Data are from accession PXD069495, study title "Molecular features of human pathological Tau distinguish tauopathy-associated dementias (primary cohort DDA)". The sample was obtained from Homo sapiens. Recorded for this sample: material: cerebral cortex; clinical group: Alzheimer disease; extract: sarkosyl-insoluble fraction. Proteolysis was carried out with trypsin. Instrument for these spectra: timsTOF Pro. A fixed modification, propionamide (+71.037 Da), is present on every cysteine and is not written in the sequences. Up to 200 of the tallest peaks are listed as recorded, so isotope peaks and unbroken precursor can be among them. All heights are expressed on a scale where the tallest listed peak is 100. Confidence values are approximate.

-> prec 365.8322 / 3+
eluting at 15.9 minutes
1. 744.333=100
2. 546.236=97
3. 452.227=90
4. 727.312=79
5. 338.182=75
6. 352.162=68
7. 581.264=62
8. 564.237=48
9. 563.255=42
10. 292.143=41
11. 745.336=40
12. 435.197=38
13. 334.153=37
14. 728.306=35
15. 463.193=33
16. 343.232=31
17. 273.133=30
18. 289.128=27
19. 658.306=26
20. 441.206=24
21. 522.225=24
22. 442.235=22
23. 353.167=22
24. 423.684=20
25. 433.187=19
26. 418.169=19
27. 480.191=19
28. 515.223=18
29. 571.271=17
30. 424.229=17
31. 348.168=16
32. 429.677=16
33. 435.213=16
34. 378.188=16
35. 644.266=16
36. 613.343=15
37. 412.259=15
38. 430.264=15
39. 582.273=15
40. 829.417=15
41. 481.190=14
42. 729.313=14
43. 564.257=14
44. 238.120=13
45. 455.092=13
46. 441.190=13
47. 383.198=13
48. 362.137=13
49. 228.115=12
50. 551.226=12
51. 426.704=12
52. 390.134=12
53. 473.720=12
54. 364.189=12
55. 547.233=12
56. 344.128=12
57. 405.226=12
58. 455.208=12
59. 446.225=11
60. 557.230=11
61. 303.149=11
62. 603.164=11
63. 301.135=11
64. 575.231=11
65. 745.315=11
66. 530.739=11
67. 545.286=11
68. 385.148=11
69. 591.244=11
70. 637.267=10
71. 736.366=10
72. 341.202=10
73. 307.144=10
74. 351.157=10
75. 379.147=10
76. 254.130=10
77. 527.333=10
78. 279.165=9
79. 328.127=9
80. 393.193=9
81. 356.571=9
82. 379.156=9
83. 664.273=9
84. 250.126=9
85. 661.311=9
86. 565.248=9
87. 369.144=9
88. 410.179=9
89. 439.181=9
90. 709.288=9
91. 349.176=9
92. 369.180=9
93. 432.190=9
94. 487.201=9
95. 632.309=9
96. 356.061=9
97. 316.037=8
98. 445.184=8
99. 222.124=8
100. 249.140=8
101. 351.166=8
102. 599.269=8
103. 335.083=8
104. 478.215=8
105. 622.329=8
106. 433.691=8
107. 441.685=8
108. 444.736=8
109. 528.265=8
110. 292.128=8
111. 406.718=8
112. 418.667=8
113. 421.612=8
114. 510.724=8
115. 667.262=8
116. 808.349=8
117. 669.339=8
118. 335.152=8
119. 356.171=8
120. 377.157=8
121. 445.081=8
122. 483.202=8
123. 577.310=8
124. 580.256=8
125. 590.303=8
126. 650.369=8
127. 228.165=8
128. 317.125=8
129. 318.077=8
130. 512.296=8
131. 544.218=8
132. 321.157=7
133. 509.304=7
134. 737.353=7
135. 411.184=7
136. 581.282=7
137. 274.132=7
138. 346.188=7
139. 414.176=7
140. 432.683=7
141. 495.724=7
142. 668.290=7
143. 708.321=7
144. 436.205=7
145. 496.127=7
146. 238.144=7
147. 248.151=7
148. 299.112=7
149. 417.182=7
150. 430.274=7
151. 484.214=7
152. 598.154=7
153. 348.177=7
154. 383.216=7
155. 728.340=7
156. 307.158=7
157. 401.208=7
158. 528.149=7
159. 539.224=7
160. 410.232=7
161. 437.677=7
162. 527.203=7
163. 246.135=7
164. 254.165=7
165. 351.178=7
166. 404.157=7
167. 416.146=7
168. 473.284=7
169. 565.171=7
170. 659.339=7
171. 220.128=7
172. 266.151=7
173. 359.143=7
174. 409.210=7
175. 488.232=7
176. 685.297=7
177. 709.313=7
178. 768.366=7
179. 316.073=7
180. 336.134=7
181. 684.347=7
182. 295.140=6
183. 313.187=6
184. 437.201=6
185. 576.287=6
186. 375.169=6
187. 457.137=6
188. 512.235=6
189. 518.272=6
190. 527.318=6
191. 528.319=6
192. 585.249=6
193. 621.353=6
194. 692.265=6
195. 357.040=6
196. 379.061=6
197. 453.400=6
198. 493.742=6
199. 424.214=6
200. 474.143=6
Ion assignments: 321.157: y2-NH3; 334.153: b3-H2O; 338.182: y2; 352.162: b3; 353.167: b3 isotope; 432.190: y6-H2O^2; 432.683: y6-NH3^2; 435.197: y3-NH3; 441.206: y6^2; 452.227: y3; 515.223: b4; 544.218: int. HYEN; 563.255: y4-H2O; 564.237: y4-NH3; 564.257: y4-H2O isotope; 581.264: y4; 582.273: y4 isotope; 644.266: b5; 727.312: y5-NH3; 744.333: y5; 745.336: y5 isotope
Leading candidate: DVHYENYR
Certainty: near certain, 98%
Chemical formula: C48H66N14O16; Calculated mass: 1094.4781 Da; Precursor mass error: -3.1 ppm; Share of listed intensity explained: 30%; Cleavages seen: 5 of 7; Source protein: Septin-5 (SEPTIN5, Q99719); Location: 301-308; Taxon: Homo sapiens; Measured neutral mass: 1094.475 Da; Termini: one end was not made by the enzyme; Residues whose order the peaks leave open: D1-V2, Y7-R8